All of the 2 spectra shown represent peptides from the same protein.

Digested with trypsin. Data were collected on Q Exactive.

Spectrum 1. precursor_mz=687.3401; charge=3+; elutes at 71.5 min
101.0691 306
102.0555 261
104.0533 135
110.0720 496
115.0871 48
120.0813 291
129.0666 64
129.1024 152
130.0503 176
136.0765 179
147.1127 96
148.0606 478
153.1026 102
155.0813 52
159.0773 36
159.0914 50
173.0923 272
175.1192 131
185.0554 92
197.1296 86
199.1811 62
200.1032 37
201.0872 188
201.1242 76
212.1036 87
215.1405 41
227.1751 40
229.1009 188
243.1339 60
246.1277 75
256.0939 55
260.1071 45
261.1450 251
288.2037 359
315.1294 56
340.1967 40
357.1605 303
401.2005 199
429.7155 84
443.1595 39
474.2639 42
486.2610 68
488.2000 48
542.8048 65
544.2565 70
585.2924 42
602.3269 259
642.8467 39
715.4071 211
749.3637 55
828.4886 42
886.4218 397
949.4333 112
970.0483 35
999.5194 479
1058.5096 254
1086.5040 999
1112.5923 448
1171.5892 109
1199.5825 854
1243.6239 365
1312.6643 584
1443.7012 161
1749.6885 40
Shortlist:
- AEPNKDFFHIIMPMQIE 99%
Annotation:
101.0691 306 ?
102.0555 261 imm E
104.0533 135 imm M
110.0720 496 imm H
115.0871 48 ?
120.0813 291 imm F
129.0666 64 ?
129.1024 152 ?
130.0503 176 y1-H2O
136.0765 179 ?
147.1127 96 ?
148.0606 478 y1
153.1026 102 ?
155.0813 52 ?
159.0773 36 ?
159.0914 50 ?
173.0923 272 a2
175.1192 131 ?
185.0554 92 ?
197.1296 86 ?
199.1811 62 int. II-CO
200.1032 37 ?
201.0872 188 b2
201.1242 76 ?
212.1036 87 int. PN
215.1405 41 ?
227.1751 40 int. II
229.1009 188 int. MP
243.1339 60 y2-H2O
246.1277 75 ?
256.0939 55 ?
260.1071 45 int. MQ
261.1450 251 y2
288.2037 359 ?
315.1294 56 ?
340.1967 40 int. PNK
357.1605 303 int. PMQ
401.2005 199 ?
429.7155 84 ?
443.1595 39 ?
474.2639 42 ?
486.2610 68 ?
488.2000 48 int. MPMQ
542.8048 65 ?
544.2565 70 ?
585.2924 42 ?
602.3269 259 ?
642.8467 39 ?
715.4071 211 ?
749.3637 55 int. PNKDFF
828.4886 42 ?
886.4218 397 ?
949.4333 112 b8
970.0483 35 ?
999.5194 479 ?
1058.5096 254 a9
1086.5040 999 b9
1112.5923 448 ?
1171.5892 109 a10
1199.5825 854 b10
1243.6239 365 ?
1312.6643 584 b11
1443.7012 161 b12
1749.6885 40 ?

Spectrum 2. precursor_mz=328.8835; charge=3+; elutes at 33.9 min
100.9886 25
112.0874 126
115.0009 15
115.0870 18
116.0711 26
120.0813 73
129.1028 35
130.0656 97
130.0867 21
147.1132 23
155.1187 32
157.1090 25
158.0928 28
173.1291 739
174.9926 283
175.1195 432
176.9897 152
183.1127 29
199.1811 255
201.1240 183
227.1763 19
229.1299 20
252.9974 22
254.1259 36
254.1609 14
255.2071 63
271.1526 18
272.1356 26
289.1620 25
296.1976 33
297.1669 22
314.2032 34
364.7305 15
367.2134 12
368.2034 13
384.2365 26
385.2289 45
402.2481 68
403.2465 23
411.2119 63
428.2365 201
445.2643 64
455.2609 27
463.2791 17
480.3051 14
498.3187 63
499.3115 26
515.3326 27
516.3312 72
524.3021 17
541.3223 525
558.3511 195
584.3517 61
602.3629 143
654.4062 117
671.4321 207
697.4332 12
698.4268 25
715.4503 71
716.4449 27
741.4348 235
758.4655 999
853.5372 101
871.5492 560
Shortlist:
- ILSIINRR 98%
Annotation:
100.9886 25 ?
112.0874 126 imm R-NH3
115.0009 15 ?
115.0870 18 ?
116.0711 26 ?
120.0813 73 ?
129.1028 35 ?
130.0656 97 ?
130.0867 21 ?
147.1132 23 ?
155.1187 32 ?
157.1090 25 y1-H2O
158.0928 28 y1-NH3
173.1291 739 int. LS-CO
174.9926 283 ?
175.1195 432 y1
176.9897 152 ?
183.1127 29 int. LS-H2O
199.1811 255 a2
201.1240 183 int. LS
227.1763 19 b2
229.1299 20 ?
252.9974 22 ?
254.1259 36 ?
254.1609 14 ?
255.2071 63 ?
271.1526 18 int. NR
272.1356 26 ?
289.1620 25 ?
296.1976 33 b3-H2O
297.1669 22 ?
314.2032 34 ?
364.7305 15 ?
367.2134 12 ?
368.2034 13 ?
384.2365 26 int. INR
385.2289 45 ?
402.2481 68 ?
403.2465 23 ?
411.2119 63 ?
428.2365 201 y3-NH3
445.2643 64 y3
455.2609 27 ?
463.2791 17 ?
480.3051 14 ?
498.3187 63 ?
499.3115 26 ?
515.3326 27 ?
516.3312 72 ?
524.3021 17 ?
541.3223 525 y4-NH3
558.3511 195 y4
584.3517 61 ?
602.3629 143 ?
654.4062 117 ?
671.4321 207 y5
697.4332 12 ?
698.4268 25 ?
715.4503 71 ?
716.4449 27 ?
741.4348 235 y6-NH3
758.4655 999 y6
853.5372 101 y7-H2O
871.5492 560 y7

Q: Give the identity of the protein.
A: Beta sliding clamp (dnaN, A0A0B7GV75, Treponema phagedenis).

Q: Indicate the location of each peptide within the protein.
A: ILSIINRR (200-207), AEPNKDFFHIIMPMQIE (351-367).

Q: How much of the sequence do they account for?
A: Coverage 7% (25/367 residues).